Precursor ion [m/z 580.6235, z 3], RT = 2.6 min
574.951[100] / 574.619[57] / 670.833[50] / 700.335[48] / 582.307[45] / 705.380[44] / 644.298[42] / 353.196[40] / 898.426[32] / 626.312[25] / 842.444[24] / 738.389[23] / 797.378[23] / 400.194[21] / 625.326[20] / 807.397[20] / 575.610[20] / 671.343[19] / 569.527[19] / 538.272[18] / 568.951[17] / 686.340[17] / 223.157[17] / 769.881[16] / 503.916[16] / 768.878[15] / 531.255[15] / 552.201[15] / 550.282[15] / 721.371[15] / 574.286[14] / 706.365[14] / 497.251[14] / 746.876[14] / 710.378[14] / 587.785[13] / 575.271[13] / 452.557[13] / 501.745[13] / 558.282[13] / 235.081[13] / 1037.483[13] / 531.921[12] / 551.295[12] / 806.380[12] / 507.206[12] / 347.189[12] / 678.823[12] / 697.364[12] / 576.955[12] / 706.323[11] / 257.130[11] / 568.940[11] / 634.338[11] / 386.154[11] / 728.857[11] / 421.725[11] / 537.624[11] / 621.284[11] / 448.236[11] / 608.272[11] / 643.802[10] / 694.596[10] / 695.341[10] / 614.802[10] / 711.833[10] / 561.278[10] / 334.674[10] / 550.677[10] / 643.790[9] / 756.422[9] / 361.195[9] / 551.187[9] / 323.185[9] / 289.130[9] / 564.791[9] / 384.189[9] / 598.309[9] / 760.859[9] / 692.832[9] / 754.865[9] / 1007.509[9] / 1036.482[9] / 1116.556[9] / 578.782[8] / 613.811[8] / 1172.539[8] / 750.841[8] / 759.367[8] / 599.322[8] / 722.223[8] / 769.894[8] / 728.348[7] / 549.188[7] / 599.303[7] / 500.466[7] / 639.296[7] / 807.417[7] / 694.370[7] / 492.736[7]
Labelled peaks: 323.185 = y3-H2O, 353.196 = y6 2+, 400.194 = b3, 421.725 = y7 2+, 497.251 = b4, 501.745 = y8 2+, 551.295 = y5-NH3, 558.282 = y9 2+, 574.619 = precursor-H2O 3+, 574.951 = precursor-NH3 3+, 608.272 = b5-NH3, 643.790 = b10 2+, 670.833 = y11 2+, 700.335 = b11 2+, 705.380 = y6, 721.371 = b6-NH3, 728.348 = y12 2+, 738.389 = b6, 768.878 = b12 2+, 797.378 = b13 2+, 842.444 = y7, 898.426 = b7, 1172.539 = b9
First choice: QRDPQLC(cam)HHNIHGK, confident
Mods: carbamidomethylation on C7
Chemical formula: C72H114N28O21S
Theoretical neutral mass: 1738.8434 Da
Backbone bonds with an ion: 12 of 13
From protein: Nuclear protein localization 4-like protein (BJG266_LOCUS10578, A0A815SSG1)
Neutral mass: 1738.849 Da
Order taken from the database: Q1-R2

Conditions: The biological source of the sample is Adineta vaga. The sample was digested using trypsin. Instrument of acquisition: timsTOF Pro.